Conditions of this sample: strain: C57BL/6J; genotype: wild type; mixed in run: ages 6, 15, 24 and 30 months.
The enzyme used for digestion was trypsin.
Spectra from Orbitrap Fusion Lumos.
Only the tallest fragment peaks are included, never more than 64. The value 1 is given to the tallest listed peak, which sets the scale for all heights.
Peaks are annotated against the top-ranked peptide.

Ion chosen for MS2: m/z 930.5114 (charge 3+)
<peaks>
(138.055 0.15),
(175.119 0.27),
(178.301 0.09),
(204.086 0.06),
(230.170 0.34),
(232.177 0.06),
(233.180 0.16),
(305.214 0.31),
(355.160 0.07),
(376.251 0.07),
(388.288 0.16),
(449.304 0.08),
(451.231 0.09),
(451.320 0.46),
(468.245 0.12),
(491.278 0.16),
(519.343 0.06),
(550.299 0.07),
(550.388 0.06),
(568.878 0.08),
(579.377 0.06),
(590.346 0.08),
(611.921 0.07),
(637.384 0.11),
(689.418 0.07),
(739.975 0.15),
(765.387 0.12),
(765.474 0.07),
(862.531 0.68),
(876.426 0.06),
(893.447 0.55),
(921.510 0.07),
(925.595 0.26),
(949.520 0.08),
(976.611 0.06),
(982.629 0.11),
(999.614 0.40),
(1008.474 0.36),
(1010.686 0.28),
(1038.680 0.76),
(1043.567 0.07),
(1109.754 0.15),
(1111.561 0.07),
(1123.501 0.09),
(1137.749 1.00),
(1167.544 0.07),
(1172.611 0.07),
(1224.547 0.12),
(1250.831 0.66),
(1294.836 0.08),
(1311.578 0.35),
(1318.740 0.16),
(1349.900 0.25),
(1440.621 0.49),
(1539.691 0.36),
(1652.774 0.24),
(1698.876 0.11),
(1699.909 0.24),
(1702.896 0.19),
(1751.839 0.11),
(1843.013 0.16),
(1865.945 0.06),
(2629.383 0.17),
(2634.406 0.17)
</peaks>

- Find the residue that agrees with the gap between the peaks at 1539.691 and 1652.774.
  Delta = 113.083; match: leucine or isoleucine (L/I) (residue mass 113.084).

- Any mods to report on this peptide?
  Yes. Present: a TMTpro tag on the N-terminus and a TMTpro tag on K1.

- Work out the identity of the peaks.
  175.119 y1 +R, 451.231 y3 +FE, 550.299 y4 +V, 765.387 y6 +SQ, 893.447 y7 +Q, 1008.474 y8 +D, 1123.501 y9 +D, 1224.547 y10 +T, 1311.578 y11 +S, 1440.621 y12 +E, 1539.691 y13 +V, 1652.774 y14 +I, 1751.839 y15 +V, 876.426 y15^2, 925.595 b3 +(+304.21)-K(+304.21)TS, 1038.680 b4 +L, 1137.749 b5 +V, 1250.831 b6 +I, 1349.900 b7 +V, 739.975 b8^2 +E, 1010.686 a4, 1109.754 a5, 305.214 whole tag

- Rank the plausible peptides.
  (+304.21)-K(+304.21)TSLVIVESTDDQSQVFER
Confidence: secure

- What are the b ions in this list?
  b3, b4, b5, b6, b7 and b8.

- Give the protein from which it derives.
  Ankyrin-2 (Ank2, Q8C8R3), residues 3784 to 3802.

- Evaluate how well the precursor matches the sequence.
  With a calculated m/z of 930.5107, the error comes to +0.7 ppm.

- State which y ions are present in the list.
  y1, y3, y4, y6, y7, y8, y9, y10, y11, y12, y13, y14 and y15.